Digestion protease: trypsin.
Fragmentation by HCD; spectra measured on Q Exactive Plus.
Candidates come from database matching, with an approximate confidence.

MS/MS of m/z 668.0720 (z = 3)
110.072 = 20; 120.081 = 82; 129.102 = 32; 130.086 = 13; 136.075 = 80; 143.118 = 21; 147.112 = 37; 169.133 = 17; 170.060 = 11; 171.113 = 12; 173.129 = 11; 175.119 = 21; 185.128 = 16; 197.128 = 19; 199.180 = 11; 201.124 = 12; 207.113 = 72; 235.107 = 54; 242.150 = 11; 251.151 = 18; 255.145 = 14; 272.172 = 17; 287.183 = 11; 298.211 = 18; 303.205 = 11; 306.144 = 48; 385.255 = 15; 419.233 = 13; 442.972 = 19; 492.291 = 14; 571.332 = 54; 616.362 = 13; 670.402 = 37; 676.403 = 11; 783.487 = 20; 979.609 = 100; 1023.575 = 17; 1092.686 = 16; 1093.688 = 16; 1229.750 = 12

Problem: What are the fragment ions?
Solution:
979.609 y8
136.075 imm Y
207.113 a2
235.107 b2
571.332 y4
306.144 b3
670.402 y5
175.119 y1
110.072 imm H
783.487 y6
197.128 int(PV)
251.151 int(HL)
298.211 int(ALL)
272.172 y2
169.133 int(PV-CO)
1093.688 y9 isotope
1092.686 y9
185.128 int(AL)
385.255 y3
255.145 y2-NH3
492.291 int(LLQH)
419.233 b4
1229.750 y10
242.150 int(LQ)

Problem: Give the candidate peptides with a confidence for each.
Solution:
#1 AYALLLQHLPVLVWLPR [secure, 99%]

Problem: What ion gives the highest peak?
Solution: That's y8 at m/z 979.609, in other words the last 8 residues (PVLVWLPR), charge 1+.

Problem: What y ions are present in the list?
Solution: y1, y2, y3, y4, y5, y6, y8, y9 and y10.